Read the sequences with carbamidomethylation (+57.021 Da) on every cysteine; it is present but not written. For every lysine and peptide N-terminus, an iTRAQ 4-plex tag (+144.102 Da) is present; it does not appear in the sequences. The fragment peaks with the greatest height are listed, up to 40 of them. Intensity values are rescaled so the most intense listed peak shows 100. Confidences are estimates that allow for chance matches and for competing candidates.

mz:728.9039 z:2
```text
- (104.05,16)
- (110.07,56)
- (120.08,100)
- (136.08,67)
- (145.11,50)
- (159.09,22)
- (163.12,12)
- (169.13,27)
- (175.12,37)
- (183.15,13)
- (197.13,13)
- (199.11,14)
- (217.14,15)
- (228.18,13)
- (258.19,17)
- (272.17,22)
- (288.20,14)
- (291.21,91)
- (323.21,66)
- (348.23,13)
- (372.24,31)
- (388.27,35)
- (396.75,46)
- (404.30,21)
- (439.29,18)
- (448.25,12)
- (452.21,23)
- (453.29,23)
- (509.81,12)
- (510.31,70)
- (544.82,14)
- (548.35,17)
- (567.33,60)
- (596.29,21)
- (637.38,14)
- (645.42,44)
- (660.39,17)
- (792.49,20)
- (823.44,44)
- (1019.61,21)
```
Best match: LKDFLNNFSA, almost certain
PTMs: only the fixed ones
Molecular formula: C62[13C]6H105N15[15N]2O18
Mass error: -2.3 ppm
Matched intensity: 33%
Cleavages seen: 6 of 9
From protein: Lysophospholipase D GDPD1 (Gdpd1, Q9CRY7)
Protein positions: 305-314
Observed mass: 1455.793 Da
Order not shown by the fragments: K2-D3, F8-A10
Peak annotations:
b1 +L: 258.19
b3 +KD: 645.42
b4 +F: 792.49
b5++ +L: 453.29
b6 +N: 1019.61
b6++: 510.31
b7++ +N: 567.33
imm F: 120.08
tag ion: 145.11

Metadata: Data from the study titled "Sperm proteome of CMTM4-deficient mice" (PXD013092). The material is from Mus musculus. Recorded for this sample: material: sperm; itraq mix: Cmtm4 knockout and wild type. Proteolysis: trypsin. Run on Q Exactive.